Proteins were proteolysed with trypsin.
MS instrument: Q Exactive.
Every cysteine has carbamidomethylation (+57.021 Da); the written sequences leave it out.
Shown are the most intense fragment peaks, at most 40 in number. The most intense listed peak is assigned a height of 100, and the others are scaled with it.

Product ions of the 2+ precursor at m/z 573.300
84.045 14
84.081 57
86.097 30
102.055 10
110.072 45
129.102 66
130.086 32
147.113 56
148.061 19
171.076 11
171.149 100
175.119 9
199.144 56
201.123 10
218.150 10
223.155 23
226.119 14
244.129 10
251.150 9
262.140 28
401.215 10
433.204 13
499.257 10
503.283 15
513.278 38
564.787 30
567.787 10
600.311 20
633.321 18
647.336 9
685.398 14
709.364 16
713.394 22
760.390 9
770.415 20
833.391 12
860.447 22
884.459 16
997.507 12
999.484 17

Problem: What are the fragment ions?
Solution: 84.045 imm(Q-NH3), 84.081 imm(K-NH3), 86.097 imm(L/I), 129.102 y1-H2O, 130.086 y1-NH3, 147.113 y1, 244.129 y2-H2O, 262.140 y2, 433.204 y4, 513.278 b4, 564.787 precursor-NH3++, 600.311 b5, 633.321 y6, 685.398 a6, 713.394 b6, 770.415 b7, 884.459 b8, 999.484 b9

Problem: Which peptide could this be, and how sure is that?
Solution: RQLDSLGNDK, probability 99%
Further peaks fit a co-eluting peptide: VVTPSVHHGGVGSPTSAK/3 at m/z 572.97, with 199.144 b2, 218.150 y2, 503.283 y5, 647.336 y7, 860.447 y10, 997.507 y11